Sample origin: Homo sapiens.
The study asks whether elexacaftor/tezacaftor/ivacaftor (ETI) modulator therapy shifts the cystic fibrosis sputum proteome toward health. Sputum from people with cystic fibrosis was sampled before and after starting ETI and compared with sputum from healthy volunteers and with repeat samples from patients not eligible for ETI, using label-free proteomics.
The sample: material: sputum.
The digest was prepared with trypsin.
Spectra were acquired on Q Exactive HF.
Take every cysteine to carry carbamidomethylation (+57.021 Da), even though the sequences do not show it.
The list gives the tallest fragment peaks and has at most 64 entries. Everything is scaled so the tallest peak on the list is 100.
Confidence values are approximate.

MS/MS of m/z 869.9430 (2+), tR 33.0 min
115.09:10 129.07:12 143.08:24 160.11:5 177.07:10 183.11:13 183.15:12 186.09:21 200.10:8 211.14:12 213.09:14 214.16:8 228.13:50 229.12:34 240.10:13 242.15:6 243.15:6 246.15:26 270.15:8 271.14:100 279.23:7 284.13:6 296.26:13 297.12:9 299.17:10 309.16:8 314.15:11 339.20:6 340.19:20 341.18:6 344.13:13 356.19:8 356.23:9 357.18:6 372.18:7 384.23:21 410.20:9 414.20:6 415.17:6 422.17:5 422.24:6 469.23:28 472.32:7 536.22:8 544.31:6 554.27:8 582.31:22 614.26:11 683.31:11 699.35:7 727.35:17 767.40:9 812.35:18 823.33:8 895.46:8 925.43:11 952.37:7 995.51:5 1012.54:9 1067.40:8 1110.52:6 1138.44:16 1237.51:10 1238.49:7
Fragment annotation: 271.14: b3 | 228.13: y2-H2O | 229.12: y2-NH3 | 469.23: int PLEE | 246.15: y2 | 143.08: b2 | 582.31: int PLEEL | 384.23: b4 | 340.19: int PLE | 727.35: b7 | 344.13: int PDM | 683.31: int PDMPLE | 314.15: int GQQ | 299.17: int LGQ | 115.09: a2 | 356.23: a4 | 1012.54: y9 | 356.19: y3-H2O | 554.27: int PDMPL | 699.35: a7 | 372.18: int LEE | 339.20: int QLP | 414.20: y4-NH3 | 243.15: a3 | 357.18: y3-NH3 | 544.31: y5 | 995.51: y9-NH3
Assignment: AAQLPDMPLEELGQQV
Est. probability: 80%
Could also be: n/a
Neutral mass: 1737.871 Da